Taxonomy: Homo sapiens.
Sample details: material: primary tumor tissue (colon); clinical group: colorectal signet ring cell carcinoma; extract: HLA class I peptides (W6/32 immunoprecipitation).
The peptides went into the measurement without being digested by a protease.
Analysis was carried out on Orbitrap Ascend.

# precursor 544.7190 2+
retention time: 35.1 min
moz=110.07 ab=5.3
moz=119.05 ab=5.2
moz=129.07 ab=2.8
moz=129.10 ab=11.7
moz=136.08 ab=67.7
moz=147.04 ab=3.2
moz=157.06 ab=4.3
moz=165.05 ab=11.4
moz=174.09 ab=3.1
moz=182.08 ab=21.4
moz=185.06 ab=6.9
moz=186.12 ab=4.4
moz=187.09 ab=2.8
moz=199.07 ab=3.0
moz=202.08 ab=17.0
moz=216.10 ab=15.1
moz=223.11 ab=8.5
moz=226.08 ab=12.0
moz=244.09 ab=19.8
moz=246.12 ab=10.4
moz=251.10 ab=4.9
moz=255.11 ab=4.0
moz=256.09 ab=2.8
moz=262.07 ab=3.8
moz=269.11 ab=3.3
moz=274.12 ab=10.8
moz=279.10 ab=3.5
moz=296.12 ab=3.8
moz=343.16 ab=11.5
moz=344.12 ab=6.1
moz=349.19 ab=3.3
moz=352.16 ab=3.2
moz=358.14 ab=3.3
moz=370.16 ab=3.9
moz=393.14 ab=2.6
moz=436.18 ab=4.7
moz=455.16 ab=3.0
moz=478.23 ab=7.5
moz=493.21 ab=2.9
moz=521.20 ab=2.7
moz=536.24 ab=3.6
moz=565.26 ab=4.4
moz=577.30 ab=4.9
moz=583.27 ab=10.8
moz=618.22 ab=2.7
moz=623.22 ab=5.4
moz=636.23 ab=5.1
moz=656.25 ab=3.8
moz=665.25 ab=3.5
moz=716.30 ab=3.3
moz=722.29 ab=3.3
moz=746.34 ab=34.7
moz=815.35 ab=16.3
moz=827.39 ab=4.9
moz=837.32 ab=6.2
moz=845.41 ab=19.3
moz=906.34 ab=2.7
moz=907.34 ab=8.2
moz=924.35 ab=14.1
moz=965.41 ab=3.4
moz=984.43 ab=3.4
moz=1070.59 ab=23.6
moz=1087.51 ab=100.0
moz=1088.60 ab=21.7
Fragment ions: y(1)+ at 182.08, y(2)+ at 296.12, b(2)+ at 202.08, b(4)+ at 436.18, b(5)+ at 493.21, b(7)+ at 665.25, y(2)-NH3+ at 279.10, y(4)-H2O+ at 521.20, y(6)-NH3+ at 636.23, b(2)-NH3+ at 185.06, b(3)-H2O+ at 255.11, b(3)-NH3+ at 256.09, a(2)+ at 174.09, internal DQN at 358.14, internal YGGD at 393.14, imm(Y) at 136.08
Match: NSAYGGDQNY
ID confidence: 99%
Calculated monoisotopic mass: 1087.4207 Da
Intensity explained: 24%
Bond coverage: 6 of 9
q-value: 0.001
Neutral mass: 1087.423 Da
Stretches of unproven order: N1-S2, A3-Y4, G6-D7
Likely also present: YSDVHNCSY [z=2] - b(2)+ at 251.10, y(2)+ at 269.11, y(5)+ at 623.22, y(6)+ at 722.29, y(7)+ at 837.32, b(8)+ at 906.34, y(8)+ at 924.35